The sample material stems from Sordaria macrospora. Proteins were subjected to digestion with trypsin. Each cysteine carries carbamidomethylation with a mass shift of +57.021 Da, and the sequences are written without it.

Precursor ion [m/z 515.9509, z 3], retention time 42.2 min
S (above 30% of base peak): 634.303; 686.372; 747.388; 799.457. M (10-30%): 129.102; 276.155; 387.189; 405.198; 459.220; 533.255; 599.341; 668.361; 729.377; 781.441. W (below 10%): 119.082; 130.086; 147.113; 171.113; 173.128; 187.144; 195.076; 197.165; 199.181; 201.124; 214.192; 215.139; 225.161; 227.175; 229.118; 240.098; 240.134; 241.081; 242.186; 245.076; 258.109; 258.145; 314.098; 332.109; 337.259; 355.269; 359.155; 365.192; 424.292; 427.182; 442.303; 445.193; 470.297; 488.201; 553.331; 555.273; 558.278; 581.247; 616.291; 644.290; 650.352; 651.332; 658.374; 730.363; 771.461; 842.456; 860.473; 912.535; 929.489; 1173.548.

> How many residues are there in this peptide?
Number of residues: 13.

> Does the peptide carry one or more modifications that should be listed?
Modifications to report: none.

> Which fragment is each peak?
mz,ion
147.11,y1
276.16,y2
405.20,y3
533.26,y4
634.30,y5
747.39,y6
860.47,y7
242.19,b2
355.27,b3
470.30,b4
599.34,b5
686.37,b6
799.46,b7
912.54,b8
129.10,y1-H2O
130.09,y1-NH3
258.15,y2-H2O
387.19,y3-H2O
616.29,y5-H2O
729.38,y6-H2O
730.36,y6-NH3
365.19,y6-H2O^2+
842.46,y7-H2O
929.49,y8-H2O
225.16,b2-NH3
337.26,b3-H2O
668.36,b6-H2O
781.44,b7-H2O
214.19,a2
442.30,a4
658.37,a6
771.46,a7
173.13,int SL-CO
187.14,int LT-CO
199.18,int LI-CO
201.12,int SL
215.14,int LT
227.18,int LI
229.12,int ID
240.10,int QE-H2O
245.08,int DE
258.11,int QE
314.10,int DES-H2O
332.11,int DES
359.16,int TQE
445.19,int IDES
488.20,int TQEE

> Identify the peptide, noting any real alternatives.
KLIDESLLTQEEK
Match confidence: 0.99

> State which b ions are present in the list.
b2, b3, b4, b5, b6, b7 and b8.

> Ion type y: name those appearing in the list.
y1, y2, y3, y4, y5, y6 and y7.